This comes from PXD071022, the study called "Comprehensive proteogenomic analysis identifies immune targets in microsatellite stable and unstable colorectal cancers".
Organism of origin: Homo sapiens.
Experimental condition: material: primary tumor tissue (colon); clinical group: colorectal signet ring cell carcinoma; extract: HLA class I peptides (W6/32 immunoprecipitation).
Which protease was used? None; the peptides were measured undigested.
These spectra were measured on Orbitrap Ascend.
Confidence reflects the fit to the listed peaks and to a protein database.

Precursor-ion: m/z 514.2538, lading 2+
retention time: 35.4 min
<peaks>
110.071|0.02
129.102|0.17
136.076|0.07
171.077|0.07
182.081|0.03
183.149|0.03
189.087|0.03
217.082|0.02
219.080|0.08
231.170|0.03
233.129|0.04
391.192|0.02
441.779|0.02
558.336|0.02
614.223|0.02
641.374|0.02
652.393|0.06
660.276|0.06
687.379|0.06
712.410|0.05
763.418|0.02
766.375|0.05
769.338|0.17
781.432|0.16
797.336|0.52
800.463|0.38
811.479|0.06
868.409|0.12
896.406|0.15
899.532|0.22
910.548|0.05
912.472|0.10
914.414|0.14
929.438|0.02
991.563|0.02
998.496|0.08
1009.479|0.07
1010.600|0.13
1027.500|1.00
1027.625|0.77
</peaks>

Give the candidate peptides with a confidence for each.
#1 DMEQRHVL [almost certain, 99%]

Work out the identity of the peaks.
110.071	H immonium
219.080	a2
231.170	y2
652.393	y5
660.276	b5
763.418	y6-H2O
769.338	a6
781.432	y6
797.336	b6
868.409	a7
896.406	b7
912.472	y7
1027.500	precursor
Probable second peptide in the scan: KVLERVNAV/2 at m/z 514.32, with y5 558.336, y6 687.379, y7 800.463, y8 899.532, b8 910.548